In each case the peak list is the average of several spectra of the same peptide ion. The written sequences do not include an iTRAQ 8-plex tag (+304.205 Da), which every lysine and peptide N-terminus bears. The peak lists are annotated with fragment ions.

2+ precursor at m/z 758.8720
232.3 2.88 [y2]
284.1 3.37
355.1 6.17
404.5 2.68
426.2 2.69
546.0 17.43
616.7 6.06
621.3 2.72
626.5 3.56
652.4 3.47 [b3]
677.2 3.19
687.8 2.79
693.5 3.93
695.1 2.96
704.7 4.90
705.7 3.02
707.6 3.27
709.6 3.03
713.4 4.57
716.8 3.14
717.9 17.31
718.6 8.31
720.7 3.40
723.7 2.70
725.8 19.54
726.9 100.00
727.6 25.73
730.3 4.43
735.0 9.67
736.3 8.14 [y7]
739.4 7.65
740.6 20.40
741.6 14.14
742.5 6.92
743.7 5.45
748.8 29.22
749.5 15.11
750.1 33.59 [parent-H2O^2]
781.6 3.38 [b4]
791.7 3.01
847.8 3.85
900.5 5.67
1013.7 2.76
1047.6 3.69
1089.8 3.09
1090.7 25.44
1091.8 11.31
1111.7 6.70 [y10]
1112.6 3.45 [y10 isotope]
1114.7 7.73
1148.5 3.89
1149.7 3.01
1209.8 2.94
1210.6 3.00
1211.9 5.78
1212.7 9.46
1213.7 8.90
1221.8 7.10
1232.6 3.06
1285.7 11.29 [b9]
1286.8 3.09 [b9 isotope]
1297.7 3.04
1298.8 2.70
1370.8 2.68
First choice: TFVENGM[+15.9949]ADGR
Match probability: 90%
Next best: none in contention
Calculated monoisotopic mass: 1515.7294 Da; Bonds covered: 4 of 10; Organism: Arabidopsis thaliana; Residues whose order the peaks leave open: F2-V3, N5-D9, G10-R11

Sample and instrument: The sample derives from Arabidopsis thaliana. Fragmentation method: CID. Expect fragment mass errors of up to 0.5 m/z.